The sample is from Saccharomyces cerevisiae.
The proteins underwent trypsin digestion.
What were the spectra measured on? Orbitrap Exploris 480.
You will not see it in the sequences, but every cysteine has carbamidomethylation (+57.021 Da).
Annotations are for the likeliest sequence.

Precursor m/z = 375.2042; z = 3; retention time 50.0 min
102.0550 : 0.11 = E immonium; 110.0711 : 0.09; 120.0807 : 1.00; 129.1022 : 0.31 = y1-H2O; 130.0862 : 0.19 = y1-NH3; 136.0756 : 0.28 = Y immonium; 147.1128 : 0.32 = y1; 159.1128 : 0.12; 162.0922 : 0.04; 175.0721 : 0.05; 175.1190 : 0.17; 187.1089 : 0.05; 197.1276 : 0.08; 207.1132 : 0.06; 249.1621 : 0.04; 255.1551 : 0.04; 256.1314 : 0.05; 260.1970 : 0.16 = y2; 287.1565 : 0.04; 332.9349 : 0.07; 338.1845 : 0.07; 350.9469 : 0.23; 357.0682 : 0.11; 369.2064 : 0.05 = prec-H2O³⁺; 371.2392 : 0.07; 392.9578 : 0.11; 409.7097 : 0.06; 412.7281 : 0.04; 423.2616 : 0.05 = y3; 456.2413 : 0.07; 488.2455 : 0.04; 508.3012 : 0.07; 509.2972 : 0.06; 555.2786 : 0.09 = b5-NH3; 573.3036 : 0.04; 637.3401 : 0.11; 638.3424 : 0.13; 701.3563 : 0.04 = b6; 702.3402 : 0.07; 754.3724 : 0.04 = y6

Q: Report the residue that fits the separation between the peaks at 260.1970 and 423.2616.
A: Taking the difference yields 163.0646, in agreement with tyrosine (Y), residue mass 163.0633.

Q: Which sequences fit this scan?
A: QLKSDEYLK 99%

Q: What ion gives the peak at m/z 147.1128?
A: The ion observed at m/z 147.1128 is y1. It represents the last residue (K), charge 1+.

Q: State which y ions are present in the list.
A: y1, y2, y3 and y6.

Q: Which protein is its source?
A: Cytochrome c oxidase subunit 5A, mitochondrial (COX5A, P00424), residues 129 to 137; the same sequence is also encoded elsewhere (other genes: 1).

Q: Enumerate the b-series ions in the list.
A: b6.